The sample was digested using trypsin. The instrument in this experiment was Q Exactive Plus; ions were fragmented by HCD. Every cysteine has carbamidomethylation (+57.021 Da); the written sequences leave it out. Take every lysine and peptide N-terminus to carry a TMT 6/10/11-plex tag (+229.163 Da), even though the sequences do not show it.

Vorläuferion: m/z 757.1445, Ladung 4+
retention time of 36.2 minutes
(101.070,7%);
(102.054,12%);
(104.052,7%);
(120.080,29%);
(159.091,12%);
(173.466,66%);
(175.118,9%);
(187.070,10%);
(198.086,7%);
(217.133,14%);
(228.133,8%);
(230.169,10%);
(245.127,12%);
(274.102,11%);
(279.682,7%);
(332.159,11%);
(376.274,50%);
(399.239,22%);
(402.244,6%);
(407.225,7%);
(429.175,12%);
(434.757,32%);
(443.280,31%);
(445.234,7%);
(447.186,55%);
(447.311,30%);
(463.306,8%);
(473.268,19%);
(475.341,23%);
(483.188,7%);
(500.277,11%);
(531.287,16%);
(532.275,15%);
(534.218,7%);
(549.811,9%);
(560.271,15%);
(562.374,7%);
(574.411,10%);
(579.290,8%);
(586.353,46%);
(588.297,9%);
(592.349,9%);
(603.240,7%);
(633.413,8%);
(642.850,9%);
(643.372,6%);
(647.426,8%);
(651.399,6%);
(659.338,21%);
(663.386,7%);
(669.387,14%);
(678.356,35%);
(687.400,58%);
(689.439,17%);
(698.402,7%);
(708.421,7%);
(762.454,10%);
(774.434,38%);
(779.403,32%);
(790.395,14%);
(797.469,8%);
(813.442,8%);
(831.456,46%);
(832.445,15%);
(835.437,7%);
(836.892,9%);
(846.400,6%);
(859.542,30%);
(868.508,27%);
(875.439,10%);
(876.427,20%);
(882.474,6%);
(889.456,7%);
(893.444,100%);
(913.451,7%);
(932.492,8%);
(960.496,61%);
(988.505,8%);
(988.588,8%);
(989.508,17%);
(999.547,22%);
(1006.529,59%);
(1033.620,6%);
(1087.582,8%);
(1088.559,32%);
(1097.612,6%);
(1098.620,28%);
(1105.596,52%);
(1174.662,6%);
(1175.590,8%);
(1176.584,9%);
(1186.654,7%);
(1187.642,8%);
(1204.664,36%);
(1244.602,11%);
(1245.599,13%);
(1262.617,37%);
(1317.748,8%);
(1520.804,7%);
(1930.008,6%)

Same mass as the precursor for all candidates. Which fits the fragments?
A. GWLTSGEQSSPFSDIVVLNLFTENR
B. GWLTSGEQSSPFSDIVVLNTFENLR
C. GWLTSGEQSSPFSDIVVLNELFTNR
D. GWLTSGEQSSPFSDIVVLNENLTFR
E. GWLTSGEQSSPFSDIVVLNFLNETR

The answer is B.

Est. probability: 0.99
Peak annotations: 101.070 imm. Q; 102.054 imm. E; 120.080 imm. F; 159.091 imm. W; 175.118 y1; 187.070 int. GE; 217.133 int. PF-CO; 228.133 int. LN; 230.169 whole tag; 245.127 int. PF; 274.102 int. SGE; 332.159 int. SPF; 402.244 y3; 447.186 int. PFSD; 473.268 b2; 531.287 y4; 560.271 int. PFSDI; 586.353 b3; 659.338 int. PFSDIV; 669.387 b4-H2O; 678.356 y5; 687.400 b4; 774.434 b5; 779.403 y6; 813.442 b6-H2O; 831.456 b6; 875.439 y7-H2O; 882.474 y15 2+; 893.444 y7; 960.496 b7; 989.508 y8-NH3; 1006.529 y8; 1087.582 y9-H2O; 1088.559 b8; 1105.596 y9; 1175.590 b9; 1176.584 b9 isotope; 1186.654 y10-H2O; 1187.642 y10-NH3; 1204.664 y10; 1244.602 b10-H2O; 1245.599 b10-NH3; 1262.617 b10; 1317.748 y11